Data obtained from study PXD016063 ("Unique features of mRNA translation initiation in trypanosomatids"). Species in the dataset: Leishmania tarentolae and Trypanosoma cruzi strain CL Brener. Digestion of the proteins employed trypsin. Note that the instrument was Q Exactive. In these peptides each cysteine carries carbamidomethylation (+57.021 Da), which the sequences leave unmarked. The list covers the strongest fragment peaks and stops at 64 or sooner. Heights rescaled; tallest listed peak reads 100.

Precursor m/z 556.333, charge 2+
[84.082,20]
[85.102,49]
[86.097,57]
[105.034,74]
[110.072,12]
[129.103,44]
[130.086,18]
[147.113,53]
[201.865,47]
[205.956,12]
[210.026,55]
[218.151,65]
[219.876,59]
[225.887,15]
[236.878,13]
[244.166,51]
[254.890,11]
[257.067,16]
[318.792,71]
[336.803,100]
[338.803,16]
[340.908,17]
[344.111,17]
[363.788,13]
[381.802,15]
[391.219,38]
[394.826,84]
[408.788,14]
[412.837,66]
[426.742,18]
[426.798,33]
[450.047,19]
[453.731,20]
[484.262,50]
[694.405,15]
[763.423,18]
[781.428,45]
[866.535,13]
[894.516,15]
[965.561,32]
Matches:
- RQAQPISIAK: 99%
Theoretical neutral mass: 1110.6509 Da | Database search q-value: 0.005 | Protein: Eukaryotic translation initiation factor 3 (eIF-3) interacting protein, putative (Tc00.1047053508169.90, Q4D5W3) | Organism: Trypanosoma cruzi | Neutral mass: 1110.651 Da | Order taken from the database: R1-Q4, P5-I6
Assigned peaks: y2 218.151, immonium L/I 86.097, y1 147.113, b4 484.262, b7 781.428, y1-H2O 129.103, b7 2+ 391.219, b9 965.561, immonium K-NH3 84.082, y1-NH3 130.086, b7-H2O 763.423, b6 694.405, b8 894.516